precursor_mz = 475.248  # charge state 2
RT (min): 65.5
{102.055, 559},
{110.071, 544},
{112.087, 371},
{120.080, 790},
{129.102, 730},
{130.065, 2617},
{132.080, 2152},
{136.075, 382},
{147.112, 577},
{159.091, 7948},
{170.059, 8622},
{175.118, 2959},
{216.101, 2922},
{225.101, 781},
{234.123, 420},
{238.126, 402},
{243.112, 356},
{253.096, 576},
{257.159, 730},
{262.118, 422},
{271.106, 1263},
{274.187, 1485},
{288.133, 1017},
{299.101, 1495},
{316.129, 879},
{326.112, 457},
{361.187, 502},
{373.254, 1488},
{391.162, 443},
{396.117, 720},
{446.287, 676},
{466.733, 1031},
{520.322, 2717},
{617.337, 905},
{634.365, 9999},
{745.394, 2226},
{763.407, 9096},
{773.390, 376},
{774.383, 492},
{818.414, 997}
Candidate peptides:
#1 WENFVVR (secure, 99%)
Chemical formula: C45H64N12O11
Calculated monoisotopic mass: 948.4818 Da
Share of listed intensity explained: 63%
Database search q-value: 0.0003
Source protein: Uncharacterized protein (GXM18_07885, A0ABX6J5S1)
Precursor neutral mass: 948.481 Da
Residues whose order the peaks leave open: none
Peaks accounted for:
102.055 imm E
112.087 imm R-NH3
120.080 imm F
159.091 imm W
175.118 y1
234.123 internal-NF-CO
257.159 y2-NH3
262.118 internal-NF
274.187 y2
288.133 a2
316.129 b2
361.187 internal-NFV
373.254 y3
391.162 internal-ENF
466.733 p-NH3(2+)
520.322 y4
617.337 y5-NH3
634.365 y5
745.394 y6-H2O
763.407 y6

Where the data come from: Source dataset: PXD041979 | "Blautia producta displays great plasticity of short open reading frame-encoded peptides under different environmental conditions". Derived from Blautia producta ATCC 27340 = DSM 2950. Conditions of this sample: strain: DSM 2950; genome: CP039126; material: cells; time: exponential phase; medium: YCFA; extract: low-molecular-weight fraction, basic depletion (ACN/TEAB). Protein digestion was performed with trypsin. The peptide ions were fragmented by HCD.